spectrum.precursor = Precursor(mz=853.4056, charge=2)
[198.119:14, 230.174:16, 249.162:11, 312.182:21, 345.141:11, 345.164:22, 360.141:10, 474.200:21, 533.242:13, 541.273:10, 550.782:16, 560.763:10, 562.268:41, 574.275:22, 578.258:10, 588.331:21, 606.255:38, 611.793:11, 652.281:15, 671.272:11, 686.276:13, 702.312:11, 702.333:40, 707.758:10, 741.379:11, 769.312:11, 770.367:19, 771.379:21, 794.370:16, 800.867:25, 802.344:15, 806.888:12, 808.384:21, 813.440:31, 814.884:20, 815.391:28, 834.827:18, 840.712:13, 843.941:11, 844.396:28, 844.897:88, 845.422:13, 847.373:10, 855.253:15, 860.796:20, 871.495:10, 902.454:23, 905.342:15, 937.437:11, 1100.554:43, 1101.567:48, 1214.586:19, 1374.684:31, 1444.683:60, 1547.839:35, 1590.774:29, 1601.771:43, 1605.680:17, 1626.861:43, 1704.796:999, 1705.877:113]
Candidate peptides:
* NFTENPTTVQFDHR (0.99)
PTMs: none
Mass error: +6.5 ppm
Backbone bonds with an ion: 7 of 13
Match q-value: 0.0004
Order not fixed by the main ion series: N1-F2, T3-E4, P6-T7, T8-V9, F11-D12, H13-R14
Fragment annotation: 312.182 [y2] | 474.200 [b4-18] | 550.782 [y9(2+)] | 574.275 [y4] | 578.258 [a5] | 606.255 [b5] | 686.276 [b6-17] | 702.333 [y5] | 844.396 [parent-18(2+)] | 844.897 [parent-17(2+)] | 902.454 [y7] | 1100.554 [y9] | 1214.586 [y10] | 1444.683 [y12]

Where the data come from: The peptides result from digestion with trypsin. The mass spectrometer used for acquisition was timsTOF Pro.